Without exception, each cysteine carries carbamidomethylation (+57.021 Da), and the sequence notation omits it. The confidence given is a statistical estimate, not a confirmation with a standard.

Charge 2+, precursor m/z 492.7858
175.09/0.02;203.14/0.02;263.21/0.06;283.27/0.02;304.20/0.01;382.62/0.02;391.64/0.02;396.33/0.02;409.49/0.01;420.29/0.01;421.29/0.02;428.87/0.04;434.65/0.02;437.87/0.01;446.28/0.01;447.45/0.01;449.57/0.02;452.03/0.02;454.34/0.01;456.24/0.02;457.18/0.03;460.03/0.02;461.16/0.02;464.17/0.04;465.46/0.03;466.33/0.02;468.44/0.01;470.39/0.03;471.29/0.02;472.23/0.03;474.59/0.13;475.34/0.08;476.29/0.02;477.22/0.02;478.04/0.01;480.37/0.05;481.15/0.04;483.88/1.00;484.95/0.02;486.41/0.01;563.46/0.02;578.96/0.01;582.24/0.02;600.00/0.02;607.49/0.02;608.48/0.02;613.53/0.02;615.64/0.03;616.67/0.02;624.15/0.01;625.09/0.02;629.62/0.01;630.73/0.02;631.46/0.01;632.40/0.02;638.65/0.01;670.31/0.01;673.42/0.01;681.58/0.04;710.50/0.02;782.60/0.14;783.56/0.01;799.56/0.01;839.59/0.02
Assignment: AMTSVVIAGK(+8) (highly likely)
Modified residues: a heavy SILAC label on K10
Formula: C36[13C]6H77N9[15N]2O13S
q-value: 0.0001
From protein: Valine--tRNA ligase (valS, A6QHJ8)
Residues: 791-800
Species: Staphylococcus aureus
Assignments:
- 472.23: b_5-18
- 483.88: p-18(2+)
- 681.58: y_7
- 782.60: y_8
- 783.56: y_8 iso1

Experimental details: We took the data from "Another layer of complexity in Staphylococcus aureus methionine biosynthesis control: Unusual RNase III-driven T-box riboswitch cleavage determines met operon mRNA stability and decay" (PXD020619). In terms of species, the sample is from Staphylococcus aureus subsp. aureus str. Newman. The enzyme used for digestion was trypsin. Fragmentation was done with CID. Fragments were measured at unit resolution, so match them within 0.5 m/z.